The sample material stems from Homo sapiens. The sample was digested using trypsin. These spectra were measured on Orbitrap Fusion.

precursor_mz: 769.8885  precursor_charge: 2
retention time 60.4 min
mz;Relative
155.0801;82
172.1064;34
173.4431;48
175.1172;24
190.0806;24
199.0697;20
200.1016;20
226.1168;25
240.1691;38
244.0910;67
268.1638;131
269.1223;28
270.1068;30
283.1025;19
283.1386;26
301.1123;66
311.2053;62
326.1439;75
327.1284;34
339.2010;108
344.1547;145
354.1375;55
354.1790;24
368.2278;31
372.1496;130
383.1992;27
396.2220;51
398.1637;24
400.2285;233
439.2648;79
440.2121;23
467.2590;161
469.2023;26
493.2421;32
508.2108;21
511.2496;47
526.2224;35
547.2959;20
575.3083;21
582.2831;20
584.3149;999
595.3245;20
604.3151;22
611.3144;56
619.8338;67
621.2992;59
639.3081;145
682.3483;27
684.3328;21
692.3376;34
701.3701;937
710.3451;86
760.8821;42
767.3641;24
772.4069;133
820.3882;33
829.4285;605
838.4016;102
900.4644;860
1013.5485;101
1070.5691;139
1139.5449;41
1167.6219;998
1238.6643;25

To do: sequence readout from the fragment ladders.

The precursor ion at m/z 769.8885 carries charge 2+, so its neutral mass is 1537.762 Da.

We read the y series from the C-terminus, starting from water plus a proton (19.018):
y1 175.1172: +156.0994 = R
y? 400.2285: +225.1113 = a gap consistent with P + Q
y? 547.2959: +147.0674 = F
y? 604.3151: +57.0192 = G
y? 701.3701: +97.0550 = P
y? 772.4069: +71.0368 = A
y? 829.4285: +57.0216 = G
y? 900.4644: +71.0359 = A
y? 1013.5485: +113.0841 = L/I
y? 1070.5691: +57.0206 = G
y? 1167.6219: +97.0528 = P
y? 1238.6643: +71.0424 = A
Taking the last y ion from MH+ leaves 300.11 = a gap consistent with H + Y, or N + W

In the b series, reading runs from the N-terminus and begins at a proton (1.007):
b? 244.0910: +243.0837 = a gap consistent with D + Q, or E + N, or G + W
b? 301.1123: +57.0213 = G
b? 372.1496: +71.0373 = A
b? 469.2023: +97.0527 = P
b? 526.2224: +57.0201 = G
b? 639.3081: +113.0857 = L/I
b? 710.3451: +71.0370 = A
b? 767.3641: +57.0190 = G
b? 838.4016: +71.0375 = A
b? 1139.5449: +301.1433 = unidentified residues

That gives [243.0837]GAPGLAGAPGF[225.1113]R; these steps do not settle the rest. Leu and Ile weigh the same, so both are written L.

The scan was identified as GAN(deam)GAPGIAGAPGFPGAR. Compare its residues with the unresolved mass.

The gap of 243.0837 is GAN(deam), calculated 243.086.
The gap of 225.1113 is PGA, calculated 225.111.
The peptide's calculated mass is 1537.764 Da.

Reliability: 98%
Peak annotations:
175.12  y1 +R
400.23  y4 +PGA
547.30  y5 +F
604.32  y6 +G
701.37  y7 +P
772.41  y8 +A
829.43  y9 +G
900.46  y10 +A
1013.55  y11 +I
1070.57  y12 +G
1167.62  y13 +P
584.31  y13++
1238.66  y14 +A
619.83  y14++
244.09  b3 +GAN(deam)
301.11  b4 +G
372.15  b5 +A
469.20  b6 +P
526.22  b7 +G
639.31  b8 +I
710.35  b9 +A
767.36  b10 +G
838.40  b11 +A
1139.54  b14 +PGF
383.20  y4-NH3
611.31  y14-NH3++
283.10  b4-H2O
354.14  b5-H2O
508.21  b7-H2O
621.30  b8-H2O
692.34  b9-H2O
820.39  b11-H2O
344.15  a5
682.35  a9
760.88  prec-H2O++
155.08  PG internal
200.10  AGA internal
226.12  GAP internal
268.16  PGI internal
283.14  GAPG internal
339.20  APGI internal
396.22  PGIAG internal
467.26  PGIAGA internal